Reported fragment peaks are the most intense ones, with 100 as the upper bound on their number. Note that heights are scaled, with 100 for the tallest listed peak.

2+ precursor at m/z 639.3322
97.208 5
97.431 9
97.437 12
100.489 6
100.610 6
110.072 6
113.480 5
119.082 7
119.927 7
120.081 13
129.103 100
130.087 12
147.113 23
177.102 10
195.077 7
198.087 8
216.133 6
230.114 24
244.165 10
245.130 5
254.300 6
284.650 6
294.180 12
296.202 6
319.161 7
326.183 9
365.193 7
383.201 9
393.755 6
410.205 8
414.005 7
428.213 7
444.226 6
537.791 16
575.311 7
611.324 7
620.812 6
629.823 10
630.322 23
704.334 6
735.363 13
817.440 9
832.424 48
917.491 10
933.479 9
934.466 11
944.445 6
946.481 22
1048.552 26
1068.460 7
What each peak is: 129.103: y1-H2O+; 1048.552: y9+; 230.114: b2+; 147.113: y1+; 630.322: precursor-H2O++; 130.087: y1-NH3+; 244.165: y2+; 917.491: y8+; 383.201: internal-REP; 365.193: internal-REP-H2O; 444.226: b8-H2O++
Candidate: TQMTSTVREPK
Probability correct: 85%
Could also be: QSKTPPTNEFK at M+1 - 10%
Calculated mass: 1276.6445 Da
Bond coverage: 4 of 10
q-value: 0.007
From protein: DNA-dependent protein kinase catalytic subunit (Prkdc, P97313)
Protein's organism: Mus musculus
Neutral mass: 1276.650 Da
Stretches of unproven order: T1-Q2, T4-E9

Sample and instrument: Organism: Mus musculus. Digestion was done with trypsin. MS/MS on Q Exactive Plus, fragmentation by HCD.